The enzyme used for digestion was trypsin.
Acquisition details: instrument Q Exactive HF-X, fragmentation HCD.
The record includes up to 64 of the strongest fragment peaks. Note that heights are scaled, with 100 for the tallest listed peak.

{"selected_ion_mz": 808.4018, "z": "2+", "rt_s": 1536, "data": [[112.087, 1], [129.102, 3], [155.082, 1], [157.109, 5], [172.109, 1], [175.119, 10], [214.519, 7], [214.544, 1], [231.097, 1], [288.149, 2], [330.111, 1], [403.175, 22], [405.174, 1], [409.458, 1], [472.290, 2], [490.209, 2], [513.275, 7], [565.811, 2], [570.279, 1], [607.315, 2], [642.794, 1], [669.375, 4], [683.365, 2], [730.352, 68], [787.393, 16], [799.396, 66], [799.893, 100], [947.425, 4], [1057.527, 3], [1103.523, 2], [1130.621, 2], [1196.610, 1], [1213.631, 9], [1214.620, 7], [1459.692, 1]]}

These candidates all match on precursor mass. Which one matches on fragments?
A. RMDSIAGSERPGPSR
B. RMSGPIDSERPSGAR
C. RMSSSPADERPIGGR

A = RMDSIAGSERPGPSR. The counts of b and y ions that match are 12 for A, 4 for B and 4 for C.

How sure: 0.99
Matched peaks:
- 112.087: imm R-NH3
- 155.082: PG internal
- 157.109: y1-H2O
- 175.119: y1
- 288.149: b2
- 403.175: b3
- 490.209: b4
- 513.275: y5
- 607.315: y12 2+
- 669.375: y6
- 730.352: y14 2+
- 799.396: parent-H2O 2+
- 799.893: parent-NH3 2+
- 947.425: b9
- 1103.523: b10
- 1196.610: y12-NH3
- 1213.631: y12
- 1459.692: y14